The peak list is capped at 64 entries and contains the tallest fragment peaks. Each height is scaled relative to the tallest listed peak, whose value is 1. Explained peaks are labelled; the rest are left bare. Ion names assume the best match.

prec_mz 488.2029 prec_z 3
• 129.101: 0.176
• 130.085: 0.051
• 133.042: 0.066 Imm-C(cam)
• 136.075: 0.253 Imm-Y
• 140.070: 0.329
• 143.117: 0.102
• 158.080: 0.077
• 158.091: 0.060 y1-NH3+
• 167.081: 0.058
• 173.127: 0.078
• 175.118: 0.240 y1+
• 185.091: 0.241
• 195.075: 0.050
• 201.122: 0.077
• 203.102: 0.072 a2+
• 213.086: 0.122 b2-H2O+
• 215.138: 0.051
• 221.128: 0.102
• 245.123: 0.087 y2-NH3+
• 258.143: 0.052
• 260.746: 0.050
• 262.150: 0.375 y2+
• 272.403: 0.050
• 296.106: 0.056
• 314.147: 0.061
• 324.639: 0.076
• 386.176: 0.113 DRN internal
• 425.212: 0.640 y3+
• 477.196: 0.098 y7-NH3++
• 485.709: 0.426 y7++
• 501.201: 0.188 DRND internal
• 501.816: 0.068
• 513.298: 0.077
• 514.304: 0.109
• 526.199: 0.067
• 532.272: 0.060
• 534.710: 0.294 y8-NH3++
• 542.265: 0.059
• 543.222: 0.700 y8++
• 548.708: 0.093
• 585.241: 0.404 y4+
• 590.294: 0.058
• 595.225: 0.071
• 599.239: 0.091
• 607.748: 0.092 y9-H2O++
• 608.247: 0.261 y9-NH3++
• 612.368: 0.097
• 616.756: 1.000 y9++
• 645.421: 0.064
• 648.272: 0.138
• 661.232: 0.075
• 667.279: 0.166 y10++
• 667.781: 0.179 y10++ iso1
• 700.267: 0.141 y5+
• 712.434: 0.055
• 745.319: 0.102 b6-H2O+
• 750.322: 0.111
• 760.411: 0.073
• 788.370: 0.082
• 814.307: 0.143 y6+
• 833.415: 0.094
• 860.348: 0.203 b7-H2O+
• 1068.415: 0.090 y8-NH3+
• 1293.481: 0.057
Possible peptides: {"ETFDRNDC[Carbamidomethyl]YSR": "99%"}
Mods: carbamidomethylation on C8
Formula: C59H87N19O23S
Theoretical neutral mass: 1461.5943 Da
Error: -5.1 ppm
Matched intensity: 66%
Neutral mass: 1461.587 Da

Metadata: Cleaved with trypsin. Fragmentation was carried out by HCD, with Orbitrap Fusion Lumos as the instrument.